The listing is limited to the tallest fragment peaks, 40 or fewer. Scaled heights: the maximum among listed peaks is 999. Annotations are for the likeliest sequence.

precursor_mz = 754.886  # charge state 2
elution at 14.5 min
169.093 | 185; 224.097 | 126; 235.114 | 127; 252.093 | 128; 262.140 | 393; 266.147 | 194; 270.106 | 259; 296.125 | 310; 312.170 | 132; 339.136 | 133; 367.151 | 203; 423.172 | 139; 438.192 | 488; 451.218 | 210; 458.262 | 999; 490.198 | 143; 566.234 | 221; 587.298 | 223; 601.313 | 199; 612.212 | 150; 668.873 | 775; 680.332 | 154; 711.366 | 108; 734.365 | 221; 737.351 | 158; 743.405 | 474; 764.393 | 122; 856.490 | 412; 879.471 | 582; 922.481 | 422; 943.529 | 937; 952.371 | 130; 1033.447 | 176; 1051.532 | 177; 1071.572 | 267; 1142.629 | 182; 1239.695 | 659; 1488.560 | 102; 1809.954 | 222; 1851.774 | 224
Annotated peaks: 252.09 [b3-H2O], 262.14 [y2], 270.11 [b3], 367.15 [b4], 438.19 [b5], 458.26 [y4], 587.30 [y5], 668.87 [y13²⁺], 743.41 [y7], 856.49 [y8], 922.48 [b10], 943.53 [y9], 1051.53 [b11], 1071.57 [y10], 1142.63 [y11], 1239.70 [y12]
Peptide: DGPPAQSLGVEPVDK (0.99)
Formula: C65H105N17O24
Calculated mass: 1507.7518 Da
Matched intensity: 61%
Bond coverage: 10 of 14

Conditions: The sample comes from Homo sapiens. Sample conditions: run type: fraction series; strain: IHW09093; material: HLA-homozygous B lymphoblastoid cells; medium: RPMI with 15% fetal bovine serum and sodium pyruvate; extract: HLA-DQ-bound peptides (SPVL3 antibody affinity eluate); fraction: RP-HPLC fraction 18. Measurement was carried out with no protease digestion. Source instrument: TripleTOF 5600.